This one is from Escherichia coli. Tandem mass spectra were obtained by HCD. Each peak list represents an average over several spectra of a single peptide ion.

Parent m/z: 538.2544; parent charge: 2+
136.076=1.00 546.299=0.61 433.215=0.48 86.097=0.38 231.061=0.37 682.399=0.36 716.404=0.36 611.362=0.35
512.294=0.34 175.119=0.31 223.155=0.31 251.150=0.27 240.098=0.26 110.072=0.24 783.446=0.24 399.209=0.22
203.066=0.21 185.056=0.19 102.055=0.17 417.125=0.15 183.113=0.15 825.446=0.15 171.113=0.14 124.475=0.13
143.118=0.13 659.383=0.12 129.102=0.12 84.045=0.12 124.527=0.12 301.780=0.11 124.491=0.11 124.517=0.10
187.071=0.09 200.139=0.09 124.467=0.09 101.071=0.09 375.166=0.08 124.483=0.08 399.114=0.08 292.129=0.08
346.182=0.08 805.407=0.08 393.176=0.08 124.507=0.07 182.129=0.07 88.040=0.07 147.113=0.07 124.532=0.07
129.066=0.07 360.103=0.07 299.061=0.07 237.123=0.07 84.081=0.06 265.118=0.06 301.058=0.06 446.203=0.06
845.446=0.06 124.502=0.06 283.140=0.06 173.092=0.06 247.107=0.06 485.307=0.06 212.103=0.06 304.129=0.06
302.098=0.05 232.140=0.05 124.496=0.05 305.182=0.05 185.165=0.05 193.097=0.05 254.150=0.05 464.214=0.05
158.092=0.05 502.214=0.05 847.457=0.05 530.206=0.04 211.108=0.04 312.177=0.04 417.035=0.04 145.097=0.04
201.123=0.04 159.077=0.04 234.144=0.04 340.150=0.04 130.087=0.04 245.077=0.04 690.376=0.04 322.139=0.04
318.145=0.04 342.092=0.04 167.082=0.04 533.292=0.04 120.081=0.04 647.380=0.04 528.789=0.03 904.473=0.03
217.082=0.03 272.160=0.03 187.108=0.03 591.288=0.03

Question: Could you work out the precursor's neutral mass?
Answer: Applying (m/z − 1.00728) × 2 yields 1074.494 Da.

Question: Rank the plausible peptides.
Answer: DDEGLLSNGR (high)

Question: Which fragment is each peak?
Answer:
84.045 → immonium E-H2O
86.097 → immonium L/I
88.040 → a1
102.055 → immonium E
158.092 → y1-NH3
175.119 → y1
203.066 → a2
231.061 → b2
232.140 → y2
302.098 → int. DEG
342.092 → b3-H2O
346.182 → y3
360.103 → b3
399.114 → b4-H2O
417.125 → b4
433.215 → y4
502.214 → a5
530.206 → b5
546.299 → y5
659.383 → y6
716.404 → y7
845.446 → y8